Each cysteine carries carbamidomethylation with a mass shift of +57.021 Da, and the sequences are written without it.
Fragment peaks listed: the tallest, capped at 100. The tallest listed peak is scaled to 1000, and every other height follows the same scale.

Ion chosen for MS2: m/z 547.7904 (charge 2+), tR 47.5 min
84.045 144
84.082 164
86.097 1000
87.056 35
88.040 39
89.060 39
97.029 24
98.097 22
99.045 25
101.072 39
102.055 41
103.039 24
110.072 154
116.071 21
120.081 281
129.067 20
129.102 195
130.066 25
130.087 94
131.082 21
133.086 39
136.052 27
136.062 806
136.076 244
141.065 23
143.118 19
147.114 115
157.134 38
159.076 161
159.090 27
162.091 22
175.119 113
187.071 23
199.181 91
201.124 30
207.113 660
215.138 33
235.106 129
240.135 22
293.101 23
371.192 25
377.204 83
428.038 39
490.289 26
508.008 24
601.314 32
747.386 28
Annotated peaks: 147.114 is y(1) +K, 377.204 is y(3) +TE, 490.289 is y(4) +I, 747.386 is y(6) +EQ, 235.106 is b(2) +SF, 129.102 is y(1)-H2O, 130.087 is y(1)-NH3, 601.314 is y(5)-NH3, 207.113 is a(2), 215.138 is int IT, 371.192 is int IEQ, 84.045 is immonium E-H2O, 84.082 is immonium K-NH3, 86.097 is immonium L/I, 101.072 is immonium Q, 102.055 is immonium E, 120.081 is immonium F
Candidates:
* SFIEQITEK | 98%
Monoisotopic mass: 1093.5655 Da
Explained intensity: 58%
Bonds covered: 5 of 8
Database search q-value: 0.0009

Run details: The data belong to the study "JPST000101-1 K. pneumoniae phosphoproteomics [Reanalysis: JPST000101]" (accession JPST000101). The biological source of the sample is Klebsiella pneumoniae. Sample conditions: extract: phosphopeptide enrichment. Digest: trypsin. The data come from TripleTOF 5600.